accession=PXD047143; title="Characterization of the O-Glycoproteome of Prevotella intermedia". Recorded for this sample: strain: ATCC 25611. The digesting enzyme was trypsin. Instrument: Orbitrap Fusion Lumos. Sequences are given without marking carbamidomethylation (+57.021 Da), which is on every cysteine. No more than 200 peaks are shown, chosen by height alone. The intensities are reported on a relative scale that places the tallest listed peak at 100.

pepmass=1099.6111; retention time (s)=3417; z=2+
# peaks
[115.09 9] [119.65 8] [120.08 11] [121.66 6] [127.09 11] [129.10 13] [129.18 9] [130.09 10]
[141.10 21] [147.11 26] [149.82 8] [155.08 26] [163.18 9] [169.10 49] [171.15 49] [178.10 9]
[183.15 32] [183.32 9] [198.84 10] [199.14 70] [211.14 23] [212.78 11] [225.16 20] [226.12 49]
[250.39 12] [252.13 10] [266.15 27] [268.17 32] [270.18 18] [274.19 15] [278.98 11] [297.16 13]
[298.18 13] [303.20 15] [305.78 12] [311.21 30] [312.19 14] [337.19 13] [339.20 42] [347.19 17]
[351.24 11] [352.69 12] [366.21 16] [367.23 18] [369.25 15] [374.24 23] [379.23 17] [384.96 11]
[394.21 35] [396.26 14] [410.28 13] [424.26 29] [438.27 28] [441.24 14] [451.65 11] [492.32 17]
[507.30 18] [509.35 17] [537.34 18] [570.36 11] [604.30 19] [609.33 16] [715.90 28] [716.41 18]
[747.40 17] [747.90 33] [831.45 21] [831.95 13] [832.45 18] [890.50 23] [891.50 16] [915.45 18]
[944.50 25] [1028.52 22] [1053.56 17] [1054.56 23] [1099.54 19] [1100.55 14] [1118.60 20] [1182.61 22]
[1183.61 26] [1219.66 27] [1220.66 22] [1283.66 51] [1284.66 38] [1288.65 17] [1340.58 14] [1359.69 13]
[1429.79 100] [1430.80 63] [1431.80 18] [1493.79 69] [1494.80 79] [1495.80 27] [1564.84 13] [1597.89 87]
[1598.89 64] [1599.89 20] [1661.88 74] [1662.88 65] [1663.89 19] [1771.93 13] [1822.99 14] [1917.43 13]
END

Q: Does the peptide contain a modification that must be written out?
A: Yes. To be listed: oxidation on M16.

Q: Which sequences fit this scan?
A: VVIGPAPAPITEYELM[Oxidation]IAGIK
Est. probability: 0.99

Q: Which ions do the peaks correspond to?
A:
mz,ion
147.11,y1
890.50,y8
1053.56,y9
1182.61,y10
1283.66,y11
1493.79,y13
747.40,y13^2
1564.84,y14
1661.88,y15
831.45,y15^2
199.14,b2
369.25,b4
537.34,b6
129.10,y1-H2O
130.09,y1-NH3
1219.66,y11-CH4SO
1429.79,y13-CH4SO
1597.89,y15-CH4SO
1822.99,y18-CH4SO
351.24,b4-H2O
171.15,a2
509.35,a6
226.12,internal GPA
266.15,internal PAP
268.17,internal IGP
270.18,internal VIG
312.19,internal PIT
337.19,internal PAPA
339.20,internal IGPA
367.23,internal VIGP
379.23,internal PAPI
441.24,internal PITE
604.30,internal PITEY
609.33,internal PAPITE
831.95,y15^2 M+1
832.45,y15^2 M+2
891.50,y8 M+1
1220.66,y11-CH4SO M+1
1284.66,y11 M+1
1430.80,y13-CH4SO M+1
1431.80,y13-CH4SO M+2
1494.80,y13 M+1
1495.80,y13 M+2
1598.89,y15-CH4SO M+1
1599.89,y15-CH4SO M+2
1662.88,y15 M+1
1663.89,y15 M+2